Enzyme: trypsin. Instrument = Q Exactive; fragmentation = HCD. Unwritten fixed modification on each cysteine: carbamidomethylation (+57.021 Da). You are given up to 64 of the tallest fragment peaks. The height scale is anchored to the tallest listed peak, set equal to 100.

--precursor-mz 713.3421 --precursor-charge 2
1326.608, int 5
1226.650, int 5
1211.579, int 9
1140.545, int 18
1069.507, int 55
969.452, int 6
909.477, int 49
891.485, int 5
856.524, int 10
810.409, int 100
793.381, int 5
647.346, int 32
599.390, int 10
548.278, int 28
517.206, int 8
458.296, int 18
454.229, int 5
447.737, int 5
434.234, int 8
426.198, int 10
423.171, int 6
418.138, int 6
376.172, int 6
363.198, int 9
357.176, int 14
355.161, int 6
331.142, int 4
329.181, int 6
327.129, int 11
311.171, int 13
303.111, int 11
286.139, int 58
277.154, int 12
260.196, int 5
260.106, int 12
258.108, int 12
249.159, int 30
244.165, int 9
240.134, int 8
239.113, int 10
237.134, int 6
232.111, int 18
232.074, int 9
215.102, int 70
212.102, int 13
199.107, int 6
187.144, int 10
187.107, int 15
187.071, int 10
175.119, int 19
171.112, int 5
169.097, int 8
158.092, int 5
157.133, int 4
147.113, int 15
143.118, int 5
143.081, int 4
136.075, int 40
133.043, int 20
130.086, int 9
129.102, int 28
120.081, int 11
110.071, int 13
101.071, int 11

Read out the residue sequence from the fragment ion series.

Precursor neutral mass is 1424.670 Da (m/z 713.3421, charge state 2+).

Beginning at water plus a proton (19.018), read the y ions from the C-terminus:
y1 175.119: +156.101 = R
y3 363.198: +188.079 = possibly G + M, or S + T (order not shown)
y4 434.234: +71.036 = A
y5 548.278: +114.044 = N
y6 647.346: +99.068 = V
y7 810.409: +163.063 = Y
y8 909.477: +99.068 = V
y9 1069.507: +160.030 = C(+57.02)
y10 1140.545: +71.038 = A
y11 1211.579: +71.034 = A
y12 1326.608: +115.029 = D
Subtracting the last y ion from MH+: 99.07 = V

Take a proton (1.007) as the start and read the b series from the N-terminus:
b2 215.102: +214.095 = possibly D + V (order not shown)
b3 286.139: +71.037 = A
b4 357.176: +71.037 = A
b5 517.206: +160.030 = C(+57.02)

That gives VDAACVYVNA[188.079]R; these steps do not settle the rest.

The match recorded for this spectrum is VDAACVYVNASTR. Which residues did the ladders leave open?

ST weighs 188.080, for the gap of 188.079.
Whole peptide: calculated 1424.672 Da, measured 1424.670.

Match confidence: 99%
Ions assigned: 133.043 = immonium C(cam), 136.075 = immonium Y, 143.081 = AA internal, 158.092 = y1-NH3+, 175.119 = y1+, 187.071 = DA internal, 187.107 = a2+, 215.102 = b2+, 232.074 = AC internal, 232.111 = CV-CO internal, 258.108 = DAA internal, 260.106 = CV internal, 286.139 = b3+, 303.111 = AAC internal, 329.181 = a4+, 331.142 = ACV internal, 357.176 = b4+, 363.198 = y3+, 418.138 = DAAC internal, 423.171 = CVY internal, 434.234 = y4+, 517.206 = b5+, 548.278 = y5+, 647.346 = y6+, 793.381 = y7-NH3+, 810.409 = y7+, 909.477 = y8+, 1069.507 = y9+, 1140.545 = y10+, 1211.579 = y11+, 1326.608 = y12+